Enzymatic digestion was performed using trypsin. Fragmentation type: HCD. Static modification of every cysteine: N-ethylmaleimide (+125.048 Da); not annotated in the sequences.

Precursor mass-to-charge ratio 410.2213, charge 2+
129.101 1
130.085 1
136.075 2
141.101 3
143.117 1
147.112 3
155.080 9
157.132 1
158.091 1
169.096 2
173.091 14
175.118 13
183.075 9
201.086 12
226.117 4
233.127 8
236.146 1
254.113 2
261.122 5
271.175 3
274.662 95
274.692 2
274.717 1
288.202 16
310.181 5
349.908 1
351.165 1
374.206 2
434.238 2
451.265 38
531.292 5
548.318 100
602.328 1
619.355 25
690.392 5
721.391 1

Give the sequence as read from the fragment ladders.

A precursor at m/z 410.2213 with charge 2+ means a neutral mass of 818.428 Da.

The y series goes from the C-terminus, and its starting value is water plus a proton (19.018):
y1 175.118: +156.100 = R
y2 288.202: +113.084 = L/I
y3 451.265: +163.063 = Y
y4 548.318: +97.053 = P
y5 619.355: +71.037 = A
y6 690.392: +71.037 = A
From the final y ion to the whole peptide (MH+): 129.04 = E

Matched to EAAPYLR, 818.429 Da calc. The ladders do not distinguish L from I.

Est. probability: 0.99
Peak labels:
  136.08 Y immonium
  141.10 internal-AP-28
  158.09 y1-17
  169.10 internal-AP
  173.09 a2
  175.12 y1
  183.08 b2-18
  201.09 b2
  233.13 internal-PY-28
  254.11 b3-18
  261.12 internal-PY
  271.18 y2-17
  274.66 y4^2
  288.20 y2
  310.18 y5^2
  351.17 b4-18
  374.21 internal-PYL
  434.24 y3-17
  451.27 y3
  531.29 y4-17
  548.32 y4
  602.33 y5-17
  619.36 y5
  690.39 y6